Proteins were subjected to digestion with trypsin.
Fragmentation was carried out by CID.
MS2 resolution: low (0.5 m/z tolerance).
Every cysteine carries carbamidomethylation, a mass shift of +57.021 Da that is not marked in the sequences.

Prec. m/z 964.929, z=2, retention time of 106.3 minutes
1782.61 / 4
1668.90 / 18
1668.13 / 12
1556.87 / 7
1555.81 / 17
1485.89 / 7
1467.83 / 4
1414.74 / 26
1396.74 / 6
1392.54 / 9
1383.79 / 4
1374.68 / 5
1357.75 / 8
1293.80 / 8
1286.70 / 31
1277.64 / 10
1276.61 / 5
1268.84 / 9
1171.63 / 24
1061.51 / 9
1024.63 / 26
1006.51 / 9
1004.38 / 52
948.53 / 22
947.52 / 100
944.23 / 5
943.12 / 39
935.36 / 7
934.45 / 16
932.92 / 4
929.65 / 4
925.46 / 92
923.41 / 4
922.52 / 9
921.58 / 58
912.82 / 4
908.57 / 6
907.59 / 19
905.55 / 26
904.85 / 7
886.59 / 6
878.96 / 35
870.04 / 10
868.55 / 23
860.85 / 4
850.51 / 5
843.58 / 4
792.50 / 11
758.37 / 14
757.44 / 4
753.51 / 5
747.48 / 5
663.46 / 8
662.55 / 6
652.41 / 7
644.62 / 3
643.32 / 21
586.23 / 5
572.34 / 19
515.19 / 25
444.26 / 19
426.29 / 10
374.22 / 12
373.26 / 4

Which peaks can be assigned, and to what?
373.26 is b3; 374.22 is y3; 426.29 is b4-H2O; 444.26 is b4; 515.19 is b5; 572.34 is b6; 643.32 is b7; 652.41 is y5; 753.51 is y6; 758.37 is b8; 843.58 is y16++; 850.51 is y7-H2O; 868.55 is y7; 870.04 is y17-H2O++; 878.96 is y17++; 905.55 is b9; 907.59 is y8-H2O; 925.46 is y8; 1004.38 is b10; 1006.51 is y9-H2O; 1024.63 is y9; 1061.51 is b11; 1171.63 is y10; 1277.64 is b13; 1286.70 is y11; 1357.75 is y12; 1374.68 is b14-H2O; 1392.54 is b14; 1396.74 is y13-H2O; 1414.74 is y13; 1467.83 is y14-H2O; 1485.89 is y14; 1555.81 is b15; 1668.90 is b16 or y16-NH3

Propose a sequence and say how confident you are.
[+43.0058]-EAEAAGADFVGDTDYINK
Match probability: 90%

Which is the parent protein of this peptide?
Large ribosomal subunit protein uL1 (rplA, Q06797), residues 86 to 103.

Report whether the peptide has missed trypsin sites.
There are none.

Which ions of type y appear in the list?
y3, y5, y6, y7, y8, y9, y10, y11, y12, y13, y14, y16 and y17.

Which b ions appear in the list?
b3, b4, b5, b6, b7, b8, b9, b10, b11, b13, b14 and b15.